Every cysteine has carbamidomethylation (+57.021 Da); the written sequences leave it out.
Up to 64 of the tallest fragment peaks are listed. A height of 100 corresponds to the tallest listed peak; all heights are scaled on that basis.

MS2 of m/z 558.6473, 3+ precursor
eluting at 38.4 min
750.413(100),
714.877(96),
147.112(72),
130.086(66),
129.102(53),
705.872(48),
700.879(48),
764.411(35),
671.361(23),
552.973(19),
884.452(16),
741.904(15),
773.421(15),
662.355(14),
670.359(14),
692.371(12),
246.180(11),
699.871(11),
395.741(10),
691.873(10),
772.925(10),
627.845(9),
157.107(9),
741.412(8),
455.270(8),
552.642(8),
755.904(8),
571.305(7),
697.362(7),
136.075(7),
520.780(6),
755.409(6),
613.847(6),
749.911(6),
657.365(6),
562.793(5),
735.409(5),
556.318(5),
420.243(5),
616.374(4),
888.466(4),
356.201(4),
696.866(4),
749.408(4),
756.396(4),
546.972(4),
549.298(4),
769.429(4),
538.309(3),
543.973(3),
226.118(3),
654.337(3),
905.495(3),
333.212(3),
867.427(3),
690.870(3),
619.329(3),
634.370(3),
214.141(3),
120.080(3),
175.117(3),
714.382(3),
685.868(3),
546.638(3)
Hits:
* RQAVTNVDRTISSVK, probability 99%
Mods: none
Molecular formula: C69H124N24O24
Theoretical neutral mass: 1672.9220 Da
Matched intensity: 75%
Backbone bonds with an ion: 12 of 14
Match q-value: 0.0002
Observed mass: 1672.920 Da
Ion assignments: 129.102 is y1-H2O, 130.086 is y1-NH3, 147.112 is y1, 246.180 is y2, 333.212 is y3, 356.201 is b3, 395.741 is y7++, 420.243 is y4, 455.270 is b4, 520.780 is b9++, 538.309 is b5-H2O, 552.642 is p-H2O+++, 552.973 is p-NH3+++, 556.318 is b5, 562.793 is b10-NH3++, 571.305 is b10++, 619.329 is b11-NH3++, 627.845 is b11++, 634.370 is y6, 662.355 is b12-H2O++, 670.359 is b6, 671.361 is b12++, 705.872 is b13-H2O++, 714.877 is b13++, 750.413 is y14-H2O++, 755.409 is b14-H2O++, 755.904 is b14-NH3++, 764.411 is b14++, 769.429 is b7, 867.427 is b8-NH3, 884.452 is b8, 888.466 is y8-NH3, 905.495 is y8

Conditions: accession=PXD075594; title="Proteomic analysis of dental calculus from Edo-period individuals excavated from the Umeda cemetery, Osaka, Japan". The sample: organism: Homo sapiens; material: dental calculus (archaeological). The peptides result from digestion with trypsin. Instrument: Q Exactive Plus, HCD.